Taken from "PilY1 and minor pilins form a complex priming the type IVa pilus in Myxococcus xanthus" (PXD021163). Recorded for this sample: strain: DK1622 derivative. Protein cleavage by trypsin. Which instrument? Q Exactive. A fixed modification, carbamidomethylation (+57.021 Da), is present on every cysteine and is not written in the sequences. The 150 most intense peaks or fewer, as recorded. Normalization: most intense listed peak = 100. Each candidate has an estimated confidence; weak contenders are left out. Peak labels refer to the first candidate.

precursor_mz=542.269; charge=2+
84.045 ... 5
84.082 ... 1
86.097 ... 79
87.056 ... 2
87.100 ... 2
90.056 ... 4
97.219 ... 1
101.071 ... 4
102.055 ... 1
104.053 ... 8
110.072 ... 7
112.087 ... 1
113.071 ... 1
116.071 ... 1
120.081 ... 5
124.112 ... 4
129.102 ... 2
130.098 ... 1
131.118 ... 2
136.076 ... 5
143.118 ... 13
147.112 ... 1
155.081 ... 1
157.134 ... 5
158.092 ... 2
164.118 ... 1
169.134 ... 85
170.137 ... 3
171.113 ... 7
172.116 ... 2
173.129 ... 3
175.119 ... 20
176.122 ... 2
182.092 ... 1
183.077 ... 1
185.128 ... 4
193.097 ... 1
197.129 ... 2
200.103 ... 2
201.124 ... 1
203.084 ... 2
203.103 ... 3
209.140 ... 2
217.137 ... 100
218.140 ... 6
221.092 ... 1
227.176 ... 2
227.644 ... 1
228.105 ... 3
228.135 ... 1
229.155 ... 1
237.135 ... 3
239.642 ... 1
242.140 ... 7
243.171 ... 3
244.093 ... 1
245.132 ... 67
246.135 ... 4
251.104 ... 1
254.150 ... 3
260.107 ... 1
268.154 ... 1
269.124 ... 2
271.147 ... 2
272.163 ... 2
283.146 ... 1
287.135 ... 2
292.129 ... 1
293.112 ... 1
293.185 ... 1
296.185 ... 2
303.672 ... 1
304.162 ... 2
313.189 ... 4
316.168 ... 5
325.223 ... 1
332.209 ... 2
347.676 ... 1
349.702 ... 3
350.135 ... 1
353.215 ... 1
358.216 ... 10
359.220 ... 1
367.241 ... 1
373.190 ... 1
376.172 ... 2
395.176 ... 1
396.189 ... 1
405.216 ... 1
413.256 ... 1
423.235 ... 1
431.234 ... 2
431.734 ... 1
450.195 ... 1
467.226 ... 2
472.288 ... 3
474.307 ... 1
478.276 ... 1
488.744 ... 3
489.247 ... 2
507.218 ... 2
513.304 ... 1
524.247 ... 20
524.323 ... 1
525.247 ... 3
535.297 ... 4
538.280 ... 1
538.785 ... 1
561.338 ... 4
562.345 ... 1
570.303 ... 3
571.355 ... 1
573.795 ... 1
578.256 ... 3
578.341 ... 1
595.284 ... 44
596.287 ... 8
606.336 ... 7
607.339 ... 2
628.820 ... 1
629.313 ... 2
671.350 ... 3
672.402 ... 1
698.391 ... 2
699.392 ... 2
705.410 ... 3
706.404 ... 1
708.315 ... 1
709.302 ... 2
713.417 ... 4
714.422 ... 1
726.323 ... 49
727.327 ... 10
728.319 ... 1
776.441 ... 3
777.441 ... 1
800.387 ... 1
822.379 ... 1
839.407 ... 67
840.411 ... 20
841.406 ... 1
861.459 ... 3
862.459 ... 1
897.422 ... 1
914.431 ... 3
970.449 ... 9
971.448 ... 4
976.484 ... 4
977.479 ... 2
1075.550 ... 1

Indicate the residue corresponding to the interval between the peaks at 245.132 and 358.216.
For a gap of 113.084, the match is leucine or isoleucine (L/I), with residue mass 113.084.

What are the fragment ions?
y1	175.12
y2	304.16
y3	467.23
y4	524.25
y5	595.28
y6	726.32
y7	839.41
y8	970.45
b2	245.13
b3	358.22
y1-17	158.09
y2-17	287.14
y3-17	450.20
y4-17	507.22
y5-17	578.26
y6-18	708.32
y6-17	709.30
y7-17	822.38
a2	217.14
internal GY-28	193.10
internal MA	203.08
internal GY	221.09
internal MAG	260.11
internal AGY	292.13
internal YE	293.11
internal LMA	316.17
internal GYE	350.14
internal LMAG	373.19
internal MLM	376.17
imm(E-18)	84.05
imm(L/I)	86.10
imm(E)	102.06
imm(M)	104.05
imm(R-17)	112.09
imm(Y)	136.08
imm(L/I) isotope	87.10
y1 isotope	176.12
a2 isotope	218.14
b2 isotope	246.14
b3 isotope	359.22
y4 isotope	525.25
y5 isotope	596.29
y6 isotope	727.33
y7 isotope	840.41
y7 2nd isotope	841.41
y8 isotope	971.45

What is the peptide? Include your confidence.
LMLMAGYER
Chance of being right: 0.99